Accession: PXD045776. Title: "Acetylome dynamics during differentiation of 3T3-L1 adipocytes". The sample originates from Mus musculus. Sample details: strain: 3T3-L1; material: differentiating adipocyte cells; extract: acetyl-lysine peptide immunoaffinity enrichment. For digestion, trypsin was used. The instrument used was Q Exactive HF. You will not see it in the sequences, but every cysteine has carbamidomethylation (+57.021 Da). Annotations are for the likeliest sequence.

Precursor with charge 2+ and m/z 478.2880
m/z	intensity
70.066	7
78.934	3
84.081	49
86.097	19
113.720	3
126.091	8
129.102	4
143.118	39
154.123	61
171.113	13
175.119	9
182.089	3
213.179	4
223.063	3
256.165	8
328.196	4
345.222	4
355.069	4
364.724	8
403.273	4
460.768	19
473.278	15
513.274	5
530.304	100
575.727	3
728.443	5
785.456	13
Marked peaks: 175.119 [y_1], 345.222 [y_3], 473.278 [y_4], 530.304 [y_5], 785.456 [y_8], 171.113 [b_2], 328.196 [y_3-NH3], 513.274 [y_5-NH3], 143.118 [a_2], 256.165 [internal-ALA], 86.097 [immonium L/I]
Sequences that fit: {"VALAAGQGIR": "99%"}
PTMs: none
Theoretical neutral mass: 954.5611 Da
Share of listed intensity explained: 55%
Backbone bonds with an ion: 5 of 9
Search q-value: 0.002
Source protein: RIKEN cDNA 4930544D05 gene (4930544D05Rik, J3QK56)
Species: Mus musculus